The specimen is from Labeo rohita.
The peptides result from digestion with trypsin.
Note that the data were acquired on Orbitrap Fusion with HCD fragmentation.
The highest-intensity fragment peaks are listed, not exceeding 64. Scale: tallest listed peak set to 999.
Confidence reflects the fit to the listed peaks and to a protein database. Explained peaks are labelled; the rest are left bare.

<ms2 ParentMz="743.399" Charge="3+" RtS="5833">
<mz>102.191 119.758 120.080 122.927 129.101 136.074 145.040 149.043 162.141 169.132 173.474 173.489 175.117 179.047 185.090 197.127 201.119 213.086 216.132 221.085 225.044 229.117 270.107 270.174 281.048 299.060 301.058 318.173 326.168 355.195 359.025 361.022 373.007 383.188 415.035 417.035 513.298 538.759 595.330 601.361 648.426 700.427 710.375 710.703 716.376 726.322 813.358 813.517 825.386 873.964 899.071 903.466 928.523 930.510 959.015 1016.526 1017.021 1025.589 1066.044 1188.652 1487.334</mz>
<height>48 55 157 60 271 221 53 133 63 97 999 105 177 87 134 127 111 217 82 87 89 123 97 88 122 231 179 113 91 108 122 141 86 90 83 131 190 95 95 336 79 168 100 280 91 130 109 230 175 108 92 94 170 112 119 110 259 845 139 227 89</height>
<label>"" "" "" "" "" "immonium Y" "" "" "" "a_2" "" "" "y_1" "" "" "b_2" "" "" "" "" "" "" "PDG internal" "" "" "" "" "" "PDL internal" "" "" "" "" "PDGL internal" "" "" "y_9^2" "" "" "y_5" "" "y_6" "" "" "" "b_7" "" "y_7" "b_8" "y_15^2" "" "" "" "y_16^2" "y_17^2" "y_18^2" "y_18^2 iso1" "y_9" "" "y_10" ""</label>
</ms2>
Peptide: VPDGLEDVSKYPDLVAELLR (prob. 0.99)
Mods: none | Explained intensity: 41% | Bonds covered: 12 of 19 | Observed mass: 2227.175 Da | Order not shown by the fragments: V1-P2, E6-D7, S9-K10, P12-D13, A16-L19